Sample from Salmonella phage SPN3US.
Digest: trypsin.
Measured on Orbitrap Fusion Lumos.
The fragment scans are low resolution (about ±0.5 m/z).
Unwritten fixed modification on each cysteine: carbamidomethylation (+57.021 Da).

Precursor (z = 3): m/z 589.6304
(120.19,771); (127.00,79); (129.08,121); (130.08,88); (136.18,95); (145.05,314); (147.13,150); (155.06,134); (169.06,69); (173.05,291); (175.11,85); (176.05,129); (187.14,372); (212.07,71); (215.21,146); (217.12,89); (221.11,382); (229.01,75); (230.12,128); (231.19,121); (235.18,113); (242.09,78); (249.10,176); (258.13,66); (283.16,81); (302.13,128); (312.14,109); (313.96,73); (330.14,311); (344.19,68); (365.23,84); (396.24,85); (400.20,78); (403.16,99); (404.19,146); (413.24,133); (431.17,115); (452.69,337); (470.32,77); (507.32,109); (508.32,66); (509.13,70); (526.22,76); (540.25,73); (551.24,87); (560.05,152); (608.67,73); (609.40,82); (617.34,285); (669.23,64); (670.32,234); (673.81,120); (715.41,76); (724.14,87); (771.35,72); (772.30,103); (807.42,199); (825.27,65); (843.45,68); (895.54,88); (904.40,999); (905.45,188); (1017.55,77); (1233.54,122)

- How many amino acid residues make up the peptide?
  Peptide length = 16 residues.

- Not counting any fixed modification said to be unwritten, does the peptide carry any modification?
  None to report.

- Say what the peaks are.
  147.13 [y1 +K]; 365.23 [y3 +SM]; 507.32 [y5 +AA]; 670.32 [y6 +Y]; 807.42 [y7 +H]; 904.40 [y8 +P]; 452.69 [y8++]; 1017.55 [y9 +L]; 509.13 [y9++]; 560.05 [y10++ +T]; 1233.54 [y11 +D]; 617.34 [y11++]; 673.81 [y12++ +I]; 173.05 [b2 +AT]; 129.08 [y1-H2O]; 715.41 [y13-H2O++]; 155.06 [b2-H2O]; 302.13 [b3-H2O]; 403.16 [b4-H2O]; 540.25 [b10-H2O++]; 145.05 [a2]; 404.19 [y7++ or b4-NH3]; 551.24 [y10-NH3++ or y10-H2O++]; 120.19 [immonium F]; 136.18 [immonium Y]; 905.45 [y8 isotope]

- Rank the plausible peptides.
  ATFTIDTLPHYAASMK (very high)